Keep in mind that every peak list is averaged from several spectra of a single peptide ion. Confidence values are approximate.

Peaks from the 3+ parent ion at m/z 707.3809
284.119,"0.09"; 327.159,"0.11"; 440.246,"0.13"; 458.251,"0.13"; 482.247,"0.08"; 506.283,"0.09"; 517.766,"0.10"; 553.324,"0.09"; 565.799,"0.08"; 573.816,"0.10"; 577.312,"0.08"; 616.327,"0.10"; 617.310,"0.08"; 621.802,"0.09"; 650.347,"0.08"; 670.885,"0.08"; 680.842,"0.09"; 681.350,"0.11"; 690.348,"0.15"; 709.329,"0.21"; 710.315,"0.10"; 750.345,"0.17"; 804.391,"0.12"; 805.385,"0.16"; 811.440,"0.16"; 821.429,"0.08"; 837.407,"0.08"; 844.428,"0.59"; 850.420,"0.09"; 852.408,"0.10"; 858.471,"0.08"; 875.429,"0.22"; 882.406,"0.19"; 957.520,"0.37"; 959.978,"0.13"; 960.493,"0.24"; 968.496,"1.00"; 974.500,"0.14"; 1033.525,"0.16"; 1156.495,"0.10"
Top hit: ALGGNSPIHSVLVANNGMAAVK 0.90
Mods: none
Intensity explained: 37%
Bond coverage: 6 of 21
Order not fixed by the main ion series: A1-L2, G3-V11, N16-K22
Marked peaks:
968.496  y20++
960.493  y20-NH3++ 13C
875.429  y9
1033.525  b11
690.348  y7
974.500  y10
959.978  y20-NH3++
804.391  y8
573.816  b12++
650.347  b14-NH3++

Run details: The sample originates from Zea mays. Frag. method: CID.